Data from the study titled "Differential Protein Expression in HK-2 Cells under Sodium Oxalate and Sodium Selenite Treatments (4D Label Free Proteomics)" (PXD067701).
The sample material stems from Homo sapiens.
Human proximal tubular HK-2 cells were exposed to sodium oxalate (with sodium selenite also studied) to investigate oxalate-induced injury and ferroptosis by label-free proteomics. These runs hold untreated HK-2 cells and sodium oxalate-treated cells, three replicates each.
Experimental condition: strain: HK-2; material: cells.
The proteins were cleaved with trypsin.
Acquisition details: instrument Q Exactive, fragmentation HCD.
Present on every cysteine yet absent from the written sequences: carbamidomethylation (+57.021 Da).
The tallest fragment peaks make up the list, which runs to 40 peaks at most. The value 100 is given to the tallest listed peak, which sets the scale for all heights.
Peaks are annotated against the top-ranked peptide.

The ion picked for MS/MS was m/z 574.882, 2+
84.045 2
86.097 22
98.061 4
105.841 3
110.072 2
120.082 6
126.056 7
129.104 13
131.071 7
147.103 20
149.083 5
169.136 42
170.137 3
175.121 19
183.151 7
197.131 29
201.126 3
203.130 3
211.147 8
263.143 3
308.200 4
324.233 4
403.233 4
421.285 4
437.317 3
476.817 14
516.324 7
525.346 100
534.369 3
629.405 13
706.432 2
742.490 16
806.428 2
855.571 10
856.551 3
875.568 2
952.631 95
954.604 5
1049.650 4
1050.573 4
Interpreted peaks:
y1 175.121
y3 403.233
y4 516.324
y5 629.405
y6 742.490
y7 855.571
y8 952.631
y8++ 476.817
y9++ 525.346
b2 197.131
a2 169.136
internal-PL-CO 183.151
internal-PL 211.147
internal-PPL 308.200
internal-PLL 324.233
internal-PPLL 421.285
internal-PLLL 437.317
internal-PPLLL 534.369
L/I immonium 86.097
a2 13C 170.137
Hits:
1. VPPLLLILDR	99%
PTMs: none; Matched intensity: 80%; Protein match: Vacuolar protein sorting-associated protein 45 (VPS45, Q9NRW7); Precursor neutral mass: 1147.749 Da; Peptide ends: one end was not made by the enzyme; Order taken from the database: L8-D9